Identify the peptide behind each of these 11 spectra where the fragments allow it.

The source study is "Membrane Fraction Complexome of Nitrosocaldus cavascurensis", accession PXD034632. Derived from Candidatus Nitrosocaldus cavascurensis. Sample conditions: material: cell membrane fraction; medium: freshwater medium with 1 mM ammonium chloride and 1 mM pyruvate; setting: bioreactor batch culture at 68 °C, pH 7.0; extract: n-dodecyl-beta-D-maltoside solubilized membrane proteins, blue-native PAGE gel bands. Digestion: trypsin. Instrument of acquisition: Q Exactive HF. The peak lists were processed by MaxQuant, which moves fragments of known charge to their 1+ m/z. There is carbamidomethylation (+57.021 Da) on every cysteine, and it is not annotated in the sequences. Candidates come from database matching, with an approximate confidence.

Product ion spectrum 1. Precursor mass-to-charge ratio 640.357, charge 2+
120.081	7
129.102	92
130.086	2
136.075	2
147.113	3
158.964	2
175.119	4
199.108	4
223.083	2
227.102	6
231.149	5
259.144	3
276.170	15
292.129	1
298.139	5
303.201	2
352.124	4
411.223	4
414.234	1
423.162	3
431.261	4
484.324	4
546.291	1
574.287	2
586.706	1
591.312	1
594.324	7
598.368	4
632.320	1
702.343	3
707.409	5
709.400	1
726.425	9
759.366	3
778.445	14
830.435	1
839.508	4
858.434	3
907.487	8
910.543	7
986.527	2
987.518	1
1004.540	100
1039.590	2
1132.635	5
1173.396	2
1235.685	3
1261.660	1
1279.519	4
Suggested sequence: FKPEALYQGVK - 99%
Matched peaks:
120.081: Imm-F
129.102: y1-H2O
130.086: y1-NH3
136.075: Imm-Y
147.113: y1
199.108: internal-PE-CO
227.102: internal-PE
259.144: b2-NH3
276.170: b2
292.129: internal-YQ
298.139: internal-PEA
303.201: y3
411.223: internal-PEAL
414.234: y4-NH3
431.261: y4
574.287: internal-PEALY
594.324: y5
702.343: internal-PEALYQ
707.409: y6
778.445: y7
907.487: y8
986.527: y9-H2O
987.518: y9-NH3
1004.540: y9
1132.635: y10

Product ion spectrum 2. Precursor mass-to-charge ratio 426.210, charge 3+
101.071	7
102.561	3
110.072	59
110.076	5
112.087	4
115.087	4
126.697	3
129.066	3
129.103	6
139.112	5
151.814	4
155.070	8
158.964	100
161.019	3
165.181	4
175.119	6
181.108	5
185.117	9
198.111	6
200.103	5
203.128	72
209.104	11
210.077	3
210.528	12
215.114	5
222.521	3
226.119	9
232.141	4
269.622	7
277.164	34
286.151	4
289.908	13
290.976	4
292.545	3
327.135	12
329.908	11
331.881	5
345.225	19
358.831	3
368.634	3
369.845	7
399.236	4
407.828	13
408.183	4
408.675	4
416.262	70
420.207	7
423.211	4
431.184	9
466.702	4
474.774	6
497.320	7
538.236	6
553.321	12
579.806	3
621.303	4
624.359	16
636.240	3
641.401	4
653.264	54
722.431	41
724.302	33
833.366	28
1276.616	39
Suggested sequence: REHDDAHAIGR - 99%
Matched peaks:
110.072: Imm-H
112.087: Imm-R-NH3
175.119: y1
181.108: internal-AH-CO
209.104: internal-AH
215.114: y2-NH3
232.141: y2
269.622: b4²⁺
277.164: y5²⁺
286.151: b2
327.135: b5²⁺
345.225: y3
399.236: y4-NH3
416.262: y4
420.207: prec-H2O³⁺
423.211: b3
431.184: b7²⁺
466.702: b8²⁺
538.236: b4
553.321: y5
624.359: y6
636.240: b5-NH3
653.264: b5
724.302: b6
1276.616: prec

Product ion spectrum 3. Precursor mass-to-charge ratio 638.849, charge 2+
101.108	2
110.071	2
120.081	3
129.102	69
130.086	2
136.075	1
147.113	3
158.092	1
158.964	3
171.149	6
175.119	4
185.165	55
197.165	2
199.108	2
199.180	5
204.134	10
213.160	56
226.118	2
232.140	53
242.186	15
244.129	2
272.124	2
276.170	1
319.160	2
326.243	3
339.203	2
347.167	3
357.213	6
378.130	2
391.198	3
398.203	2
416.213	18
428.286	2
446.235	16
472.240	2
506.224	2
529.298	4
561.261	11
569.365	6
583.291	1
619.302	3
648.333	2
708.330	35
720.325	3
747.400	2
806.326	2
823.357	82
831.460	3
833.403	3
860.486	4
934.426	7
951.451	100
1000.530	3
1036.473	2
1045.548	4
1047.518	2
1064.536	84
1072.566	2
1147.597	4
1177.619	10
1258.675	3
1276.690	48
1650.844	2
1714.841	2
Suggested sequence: VIIKDFDVDGR - 99%
Matched peaks:
101.108: Imm-K
120.081: Imm-F
158.092: y1-NH3
175.119: y1
185.165: a2
213.160: b2
232.140: y2
242.186: internal-IK
244.129: internal-KD
272.124: internal-VDG
326.243: b3
347.167: y3
357.213: internal-IKD
378.130: internal-DFD
391.198: internal-KDF
446.235: y4
506.224: internal-KDFD
561.261: y5
569.365: b5
708.330: y6
806.326: y7-NH3
823.357: y7
831.460: b7
934.426: y8-NH3
951.451: y8
1045.548: b9
1047.518: y9-NH3
1064.536: y9
1177.619: y10
1276.690: prec

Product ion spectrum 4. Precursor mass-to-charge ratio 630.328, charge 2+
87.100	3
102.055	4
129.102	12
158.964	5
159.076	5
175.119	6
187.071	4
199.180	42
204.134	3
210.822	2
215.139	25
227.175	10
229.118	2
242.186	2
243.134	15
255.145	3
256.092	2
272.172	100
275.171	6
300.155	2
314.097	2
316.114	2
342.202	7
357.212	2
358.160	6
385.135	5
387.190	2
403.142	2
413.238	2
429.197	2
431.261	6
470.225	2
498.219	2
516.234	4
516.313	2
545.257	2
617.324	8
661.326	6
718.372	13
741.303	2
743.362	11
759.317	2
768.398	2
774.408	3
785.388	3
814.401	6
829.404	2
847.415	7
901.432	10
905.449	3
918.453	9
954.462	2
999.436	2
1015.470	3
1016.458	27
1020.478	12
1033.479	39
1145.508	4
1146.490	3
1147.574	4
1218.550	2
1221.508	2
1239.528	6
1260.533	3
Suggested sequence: LIDAETGEGVAGK - 99%
Matched peaks:
102.055: Imm-E
129.102: y1-H2O
199.180: a2
204.134: y2
227.175: b2
275.171: y3
300.155: internal-IDA
316.114: internal-DAE
342.202: b3
357.212: y4-NH3
413.238: b4
429.197: internal-IDAE
431.261: y5
617.324: y7
718.372: y8
847.415: y9
901.432: y10-NH3
918.453: y10
1015.470: y11-H2O
1016.458: y11-NH3
1033.479: y11

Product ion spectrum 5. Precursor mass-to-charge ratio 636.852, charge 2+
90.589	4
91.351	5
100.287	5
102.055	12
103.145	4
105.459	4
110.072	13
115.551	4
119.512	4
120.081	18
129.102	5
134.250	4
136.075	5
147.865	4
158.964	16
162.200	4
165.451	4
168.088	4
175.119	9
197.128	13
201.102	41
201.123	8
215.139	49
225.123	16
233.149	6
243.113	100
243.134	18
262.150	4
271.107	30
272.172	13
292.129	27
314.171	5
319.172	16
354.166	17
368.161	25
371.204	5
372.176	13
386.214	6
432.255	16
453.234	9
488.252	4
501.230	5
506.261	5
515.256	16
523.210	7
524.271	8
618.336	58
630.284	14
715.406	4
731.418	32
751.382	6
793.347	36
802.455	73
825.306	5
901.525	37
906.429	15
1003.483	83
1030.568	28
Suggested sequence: ELEVAIWLGSR - 99%
Matched peaks:
102.055: a1
175.119: y1
215.139: a2
225.123: b2-H2O
243.134: b2
262.150: y2
319.172: y3
354.166: b3-H2O
372.176: b3
432.255: y4
453.234: b4-H2O
524.271: b5-H2O
618.336: y5
731.418: y6
802.455: y7
901.525: y8
1030.568: y9

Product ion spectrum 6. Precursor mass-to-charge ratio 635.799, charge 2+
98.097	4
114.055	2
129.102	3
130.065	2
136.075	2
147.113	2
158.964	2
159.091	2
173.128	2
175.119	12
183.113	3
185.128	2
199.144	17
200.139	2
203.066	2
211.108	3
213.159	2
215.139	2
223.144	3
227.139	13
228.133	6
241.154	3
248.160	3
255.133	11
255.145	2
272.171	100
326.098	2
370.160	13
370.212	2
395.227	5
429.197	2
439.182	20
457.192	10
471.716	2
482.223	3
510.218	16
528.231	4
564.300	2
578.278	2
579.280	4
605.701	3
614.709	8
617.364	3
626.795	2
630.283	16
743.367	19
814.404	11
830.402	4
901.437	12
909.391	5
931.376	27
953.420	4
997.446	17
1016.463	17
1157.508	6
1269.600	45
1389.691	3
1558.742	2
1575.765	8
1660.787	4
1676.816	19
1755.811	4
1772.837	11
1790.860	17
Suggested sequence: AIMMTYAQGER - 60%
Matched peaks:
136.075: Imm-Y
175.119: y1
185.128: b2
429.197: b4-H2O
626.795: prec-H2O²⁺

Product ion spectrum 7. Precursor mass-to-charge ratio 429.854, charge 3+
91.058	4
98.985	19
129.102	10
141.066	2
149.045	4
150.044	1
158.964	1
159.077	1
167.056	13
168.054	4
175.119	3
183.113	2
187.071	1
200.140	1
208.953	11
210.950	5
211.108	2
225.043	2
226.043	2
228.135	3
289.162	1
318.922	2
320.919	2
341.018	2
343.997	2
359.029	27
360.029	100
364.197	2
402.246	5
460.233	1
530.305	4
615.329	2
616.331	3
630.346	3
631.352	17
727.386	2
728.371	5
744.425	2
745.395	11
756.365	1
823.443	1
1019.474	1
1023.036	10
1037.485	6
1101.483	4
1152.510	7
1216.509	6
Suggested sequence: ADERYEAM[+15.9949]MR - 50%; alternatively ADERYEAMM[+15.9949]R - 40%
Matched peaks (best match):
159.077: a2
175.119: y1
187.071: b2
460.233: y4-CH4SO
1037.485: y8-CH4SO
1101.483: y8
1152.510: y9-CH4SO
1216.509: y9

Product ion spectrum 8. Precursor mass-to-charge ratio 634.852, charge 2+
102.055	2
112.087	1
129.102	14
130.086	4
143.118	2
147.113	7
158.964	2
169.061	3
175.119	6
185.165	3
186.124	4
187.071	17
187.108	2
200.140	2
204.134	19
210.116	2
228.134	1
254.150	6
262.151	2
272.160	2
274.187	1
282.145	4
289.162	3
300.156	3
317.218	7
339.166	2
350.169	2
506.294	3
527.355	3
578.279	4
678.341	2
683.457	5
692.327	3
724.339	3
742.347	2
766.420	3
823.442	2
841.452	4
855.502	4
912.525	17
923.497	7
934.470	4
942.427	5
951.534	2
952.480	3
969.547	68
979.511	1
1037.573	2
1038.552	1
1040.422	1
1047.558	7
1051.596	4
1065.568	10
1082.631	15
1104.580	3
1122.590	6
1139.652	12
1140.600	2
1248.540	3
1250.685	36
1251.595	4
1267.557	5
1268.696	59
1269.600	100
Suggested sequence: EGIGGGDRPLLGK - 99%
Matched peaks:
102.055: a1
112.087: Imm-R-NH3
129.102: y1-H2O
130.086: y1-NH3
147.113: y1
169.061: b2-H2O
186.124: y2-H2O
187.071: b2
187.108: y2-NH3
204.134: y2
228.134: internal-GIG
272.160: a3
282.145: b3-H2O
300.156: b3
317.218: y3
339.166: b4-H2O
527.355: y5
683.457: y6
724.339: b8-H2O
742.347: b8
855.502: y8
912.525: y9
934.470: b10-H2O
951.534: y10-H2O
952.480: b10
969.547: y10
1037.573: a11
1047.558: b11-H2O
1065.568: b11
1082.631: y11
1104.580: b12-H2O
1122.590: b12
1139.652: y12
1268.696: prec

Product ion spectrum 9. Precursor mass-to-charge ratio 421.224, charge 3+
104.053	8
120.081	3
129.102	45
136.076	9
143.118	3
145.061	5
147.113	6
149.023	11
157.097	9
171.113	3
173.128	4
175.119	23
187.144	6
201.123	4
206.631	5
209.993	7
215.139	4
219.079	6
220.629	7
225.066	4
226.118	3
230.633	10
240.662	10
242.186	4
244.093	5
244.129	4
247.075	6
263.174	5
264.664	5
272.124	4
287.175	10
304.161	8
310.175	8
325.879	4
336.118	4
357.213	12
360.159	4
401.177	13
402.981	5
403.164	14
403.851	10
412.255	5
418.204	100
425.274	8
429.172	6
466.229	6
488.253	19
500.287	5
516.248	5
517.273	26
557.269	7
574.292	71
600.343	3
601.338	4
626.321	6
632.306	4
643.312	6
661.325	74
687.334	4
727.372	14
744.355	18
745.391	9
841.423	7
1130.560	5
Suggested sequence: LKDMLSGVNER - 98%
Matched peaks:
104.053: Imm-M
129.102: internal-GV-CO
145.061: internal-SG
157.097: internal-GV
173.128: internal-LS-CO
175.119: y1
201.123: internal-LS
219.079: internal-DM-CO
242.186: b2
244.093: internal-NE
244.129: internal-KD
247.075: internal-DM
304.161: y2
357.213: b3
360.159: internal-DML
401.177: y3-NH3
418.204: y3
488.253: b4
517.273: y4
557.269: y5-NH3
574.292: y5
601.338: b5
643.312: y6-H2O
661.325: y6
745.391: b7
1130.560: y10-H2O

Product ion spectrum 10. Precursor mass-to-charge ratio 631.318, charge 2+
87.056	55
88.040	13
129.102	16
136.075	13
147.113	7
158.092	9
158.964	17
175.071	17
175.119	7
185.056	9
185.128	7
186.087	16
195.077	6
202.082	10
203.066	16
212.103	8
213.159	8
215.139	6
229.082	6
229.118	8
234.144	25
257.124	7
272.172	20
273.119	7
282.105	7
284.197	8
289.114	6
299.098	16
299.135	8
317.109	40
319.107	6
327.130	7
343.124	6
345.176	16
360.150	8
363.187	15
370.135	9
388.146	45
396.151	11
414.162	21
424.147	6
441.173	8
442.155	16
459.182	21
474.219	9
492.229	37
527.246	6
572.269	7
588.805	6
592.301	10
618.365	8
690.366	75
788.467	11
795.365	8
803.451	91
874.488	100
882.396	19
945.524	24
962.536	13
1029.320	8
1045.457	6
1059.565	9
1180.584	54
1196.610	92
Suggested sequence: DSNAALVVEESK - 99%
Matched peaks:
87.056: Imm-N
88.040: a1
129.102: y1-H2O
147.113: y1
158.092: internal-NA-CO
175.071: a2
185.056: b2-H2O
185.128: internal-AL
186.087: internal-NA
202.082: internal-SN
203.066: b2
213.159: internal-LV
229.118: internal-VE
234.144: y2
257.124: internal-NAA
273.119: internal-SNA
284.197: internal-ALV
289.114: a3
299.098: b3-H2O
317.109: b3
345.176: y3-H2O
360.150: a4
363.187: y3
370.135: b4-H2O
388.146: b4
441.173: b5-H2O
442.155: b5-NH3
459.182: b5
474.219: y4-H2O
492.229: y4
572.269: b6
690.366: y6
803.451: y7
874.488: y8
945.524: y9
1059.565: y10

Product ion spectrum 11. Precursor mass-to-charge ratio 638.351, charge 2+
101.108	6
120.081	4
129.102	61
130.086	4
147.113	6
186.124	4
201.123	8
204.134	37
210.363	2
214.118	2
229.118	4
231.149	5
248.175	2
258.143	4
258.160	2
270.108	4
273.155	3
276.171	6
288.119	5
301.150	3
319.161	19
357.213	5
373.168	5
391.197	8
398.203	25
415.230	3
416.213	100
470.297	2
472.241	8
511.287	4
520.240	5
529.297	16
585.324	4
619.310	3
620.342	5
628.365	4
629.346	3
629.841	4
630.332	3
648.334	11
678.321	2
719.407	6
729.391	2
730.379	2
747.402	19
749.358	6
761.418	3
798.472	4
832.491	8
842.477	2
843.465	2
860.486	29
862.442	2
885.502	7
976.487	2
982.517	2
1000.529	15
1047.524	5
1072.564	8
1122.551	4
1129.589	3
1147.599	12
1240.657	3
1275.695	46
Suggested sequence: AIDFNLLGIDGK - 90%
Matched peaks:
101.108: Imm-K
120.081: Imm-F
129.102: y1-H2O
130.086: y1-NH3
147.113: y1
186.124: y2-H2O
204.134: y2
301.150: y3-H2O
319.161: y3
472.241: y5-NH3
585.324: y6-NH3
629.346: prec-H2O²⁺
629.841: prec-NH3²⁺
1072.564: b10
1129.589: b11
1275.695: prec